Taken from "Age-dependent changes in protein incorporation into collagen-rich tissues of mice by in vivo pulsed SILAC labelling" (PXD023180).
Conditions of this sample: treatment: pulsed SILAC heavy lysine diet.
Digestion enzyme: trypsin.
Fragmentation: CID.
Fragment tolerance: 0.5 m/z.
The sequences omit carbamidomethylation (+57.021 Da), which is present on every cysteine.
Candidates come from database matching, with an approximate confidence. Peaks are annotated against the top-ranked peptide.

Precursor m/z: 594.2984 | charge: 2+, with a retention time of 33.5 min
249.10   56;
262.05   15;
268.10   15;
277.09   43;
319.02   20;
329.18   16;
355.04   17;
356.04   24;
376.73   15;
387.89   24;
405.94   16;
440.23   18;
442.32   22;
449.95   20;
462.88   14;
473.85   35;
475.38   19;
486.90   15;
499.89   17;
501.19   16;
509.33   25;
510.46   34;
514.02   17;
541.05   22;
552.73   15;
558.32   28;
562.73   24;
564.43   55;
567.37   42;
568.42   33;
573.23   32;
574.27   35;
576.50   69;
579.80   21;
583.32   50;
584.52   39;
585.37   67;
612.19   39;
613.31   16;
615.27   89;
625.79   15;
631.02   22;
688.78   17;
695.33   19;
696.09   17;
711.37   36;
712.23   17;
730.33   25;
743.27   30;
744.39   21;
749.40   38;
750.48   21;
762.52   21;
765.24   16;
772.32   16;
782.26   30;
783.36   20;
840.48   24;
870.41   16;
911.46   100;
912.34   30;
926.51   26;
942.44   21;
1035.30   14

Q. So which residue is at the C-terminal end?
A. Lysine, symbol K.

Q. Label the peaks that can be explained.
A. 268.10 (y2) | 440.23 (y4) | 612.19 (y6) | 711.37 (y7) | 840.48 (y8) | 911.46 (y9) | 277.09 (b2) | 576.50 (b5) | 1035.30 (b10) | 558.32 (b5-H2O) | 730.33 (b7-H2O) | 249.10 (a2) | 585.37 (precursor-H2O++) | 613.31 (y6 isotope) | 712.23 (y7 isotope) | 912.34 (y9 isotope)

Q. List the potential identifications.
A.
- YLAEVATGDDK[Label:13C(6)] 0.99

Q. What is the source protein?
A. 14-3-3 protein sigma (Sfn, O70456), residues 130 to 140.